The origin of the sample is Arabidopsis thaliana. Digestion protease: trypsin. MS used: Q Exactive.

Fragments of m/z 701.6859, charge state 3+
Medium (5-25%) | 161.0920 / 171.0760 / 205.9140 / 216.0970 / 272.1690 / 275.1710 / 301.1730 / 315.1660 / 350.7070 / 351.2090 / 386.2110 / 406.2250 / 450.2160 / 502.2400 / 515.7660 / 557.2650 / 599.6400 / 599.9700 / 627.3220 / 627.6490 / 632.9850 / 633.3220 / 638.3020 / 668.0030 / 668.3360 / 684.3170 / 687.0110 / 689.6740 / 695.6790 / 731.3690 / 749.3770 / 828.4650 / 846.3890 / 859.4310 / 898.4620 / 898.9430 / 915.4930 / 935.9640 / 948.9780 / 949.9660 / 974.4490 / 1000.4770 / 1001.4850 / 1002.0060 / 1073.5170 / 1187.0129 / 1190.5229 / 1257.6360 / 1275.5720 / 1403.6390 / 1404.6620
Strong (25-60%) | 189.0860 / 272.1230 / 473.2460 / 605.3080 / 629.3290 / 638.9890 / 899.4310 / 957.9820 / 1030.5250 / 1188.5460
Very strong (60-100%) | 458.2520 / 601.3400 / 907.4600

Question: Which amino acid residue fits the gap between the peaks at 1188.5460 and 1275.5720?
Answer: The residue mass of serine (S) is 87.0320, which matches the gap of 87.0260.

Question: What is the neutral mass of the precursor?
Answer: It comes to 2102.036 Da, via (m/z − 1.00728) × 3.

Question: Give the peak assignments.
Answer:
a2	161.09
b2-H2O	171.08
b2	189.09
internal-SQ	216.10
b3-H2O	272.12
y2	272.17
y5(2+)	301.17
internal-SQV	315.17
y6(2+)	350.71
y3	386.21
y7-NH3(2+)	406.23
y8(2+)	458.25
y4	473.25
y9(2+)	515.77
internal-PSTRN(+0.98)	557.27
y5	601.34
y17(3+)	605.31
y12(2+)	629.33
y18(3+)	638.99
y19(3+)	668.00
y19(3+) M+1	668.34
precursor-H2O(3+)	695.68
b7	731.37
y7	828.47
b8	846.39
y8-NH3	898.46
y17-NH3(2+)	898.94
y17(2+)	907.46
y8	915.49
y18-H2O(2+)	948.98
y18(2+)	957.98
b10	974.45
y19(2+)	1001.49
y9	1030.53
b11	1073.52
b12	1188.55
y12	1257.64
b13	1275.57
b14	1403.64

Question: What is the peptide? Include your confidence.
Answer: TSTPSTRN(+0.98)GAVDSQVKSNPR (very high)